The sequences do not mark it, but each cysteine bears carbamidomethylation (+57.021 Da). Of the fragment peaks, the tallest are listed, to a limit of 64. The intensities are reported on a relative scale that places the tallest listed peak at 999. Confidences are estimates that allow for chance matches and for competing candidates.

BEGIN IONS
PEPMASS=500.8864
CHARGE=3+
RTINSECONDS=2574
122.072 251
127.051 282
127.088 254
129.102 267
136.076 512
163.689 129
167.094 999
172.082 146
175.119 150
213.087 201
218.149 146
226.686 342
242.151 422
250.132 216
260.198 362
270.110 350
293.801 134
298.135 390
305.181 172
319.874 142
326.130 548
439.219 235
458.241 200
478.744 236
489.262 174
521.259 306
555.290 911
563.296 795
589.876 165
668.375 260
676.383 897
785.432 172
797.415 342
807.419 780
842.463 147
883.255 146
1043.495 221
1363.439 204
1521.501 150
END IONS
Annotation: 129.102 y1-H2O, 458.241 y4, 555.290 y5, 668.375 y6, 797.415 y7, 1043.495 y9
First choice: GDMGPDMELPSHSK - 90%
Error: -0.7 ppm; Bonds covered: 5 of 13; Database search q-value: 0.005; Source protein: Hypermethylated in cancer 2 protein (HIC2, Q96JB3); Position in protein: 17-30; Observed mass: 1499.637 Da; Stretches of unproven order: G1-P5, D6-M7, S11-K14

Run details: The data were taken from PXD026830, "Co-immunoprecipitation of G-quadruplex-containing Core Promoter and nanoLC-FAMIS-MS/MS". Sampled organism(s): Homo sapiens. The sample: strain: HEK293T; material: nuclear extract; extract: pull-down with biotinylated G4-containing core promoter DNA; treatment: vehicle (DMSO). The digest was prepared with trypsin. For these measurements the instrument was Orbitrap Exploris 480 and fragmentation was done by HCD.